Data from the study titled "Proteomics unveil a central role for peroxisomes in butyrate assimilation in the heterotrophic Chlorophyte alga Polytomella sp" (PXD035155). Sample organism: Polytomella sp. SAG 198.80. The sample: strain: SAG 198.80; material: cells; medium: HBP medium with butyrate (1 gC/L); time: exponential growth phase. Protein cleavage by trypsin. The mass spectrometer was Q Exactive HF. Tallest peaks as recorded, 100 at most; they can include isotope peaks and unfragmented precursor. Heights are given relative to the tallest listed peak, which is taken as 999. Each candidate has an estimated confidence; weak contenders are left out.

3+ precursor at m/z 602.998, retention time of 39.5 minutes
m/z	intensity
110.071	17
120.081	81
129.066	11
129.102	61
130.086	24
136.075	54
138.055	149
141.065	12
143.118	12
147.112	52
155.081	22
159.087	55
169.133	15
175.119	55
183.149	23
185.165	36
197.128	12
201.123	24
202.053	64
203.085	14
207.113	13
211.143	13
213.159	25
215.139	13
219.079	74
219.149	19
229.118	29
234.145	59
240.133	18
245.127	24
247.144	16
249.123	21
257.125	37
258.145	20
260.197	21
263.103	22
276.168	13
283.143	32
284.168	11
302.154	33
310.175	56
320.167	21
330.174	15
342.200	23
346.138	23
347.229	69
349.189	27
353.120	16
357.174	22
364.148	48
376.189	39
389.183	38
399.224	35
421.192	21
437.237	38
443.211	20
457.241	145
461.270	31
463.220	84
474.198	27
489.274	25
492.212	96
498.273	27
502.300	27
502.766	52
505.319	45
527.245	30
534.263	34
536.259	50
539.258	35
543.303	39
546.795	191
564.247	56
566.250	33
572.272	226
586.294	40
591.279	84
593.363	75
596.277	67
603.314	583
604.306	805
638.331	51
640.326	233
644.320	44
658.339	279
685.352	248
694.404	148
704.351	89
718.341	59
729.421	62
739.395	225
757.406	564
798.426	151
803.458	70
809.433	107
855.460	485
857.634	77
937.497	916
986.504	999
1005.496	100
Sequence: KEEALSVLGADTFVISK, confident, 99%
Modifications: none; Elemental formula: C81H135N19O27; Calculated mass: 1805.9775 Da; Intensity explained: 33%; Protein match: Enoyl reductase (ER) domain-containing protein (PPAR00522_LOCUS9525, A0A7S0UZI6)
Explained peaks: 147.112 y1+ | 234.145 y2+ | 347.229 y3+ | 593.363 y5+ | 694.404 y6+ | 809.433 y7+ | 937.497 y9+ | 258.145 b2+ | 658.339 b6+ | 757.406 b7+ | 129.102 y1-H2O+ | 130.086 y1-NH3+ | 215.139 y4-NH3++ | 240.133 b2-H2O+ | 640.326 b6-H2O+ | 739.395 b7-H2O+ | 346.138 int. DTF-H2O | 357.174 int. LGAD | 364.148 int. DTF | 443.211 int. EEAL | 463.220 int. DTFV | 120.081 imm(F)